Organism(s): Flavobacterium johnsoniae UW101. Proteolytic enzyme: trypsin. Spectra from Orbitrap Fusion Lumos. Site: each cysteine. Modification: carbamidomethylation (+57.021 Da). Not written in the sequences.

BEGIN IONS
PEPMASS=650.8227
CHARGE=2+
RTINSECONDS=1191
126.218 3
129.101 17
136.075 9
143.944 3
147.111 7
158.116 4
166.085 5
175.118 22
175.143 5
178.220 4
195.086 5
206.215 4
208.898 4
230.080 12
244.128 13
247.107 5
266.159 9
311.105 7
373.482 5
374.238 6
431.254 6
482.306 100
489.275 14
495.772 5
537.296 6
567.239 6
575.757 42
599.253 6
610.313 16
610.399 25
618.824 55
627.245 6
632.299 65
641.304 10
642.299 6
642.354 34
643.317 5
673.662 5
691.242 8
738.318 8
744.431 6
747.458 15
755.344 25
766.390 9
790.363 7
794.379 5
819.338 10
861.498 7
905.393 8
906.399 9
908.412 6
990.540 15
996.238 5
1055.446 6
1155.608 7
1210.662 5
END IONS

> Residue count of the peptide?
It has 10 residues.

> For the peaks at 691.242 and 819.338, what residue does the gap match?
The two peaks differ by 128.096; this matches lysine (K), residue mass 128.095.

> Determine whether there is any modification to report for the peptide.
Yes, this peptide has oxidation on M2.

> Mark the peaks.
175.118 (y1); 482.306 (y4); 610.399 (y5); 747.458 (y6); 374.238 (y6^2); 861.498 (y7); 431.254 (y7^2); 990.540 (y8); 495.772 (y8^2); 311.105 (b2); 691.242 (b5); 819.338 (b6); 247.107 (b2-CH4SO); 627.245 (b5-CH4SO); 755.344 (b6-CH4SO); 618.824 (precursor-CH4SO^2); 136.075 (imm. Y)

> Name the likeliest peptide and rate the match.
YM(ox)ENHKPPIR
Certainty: 99%
Also possible: nothing close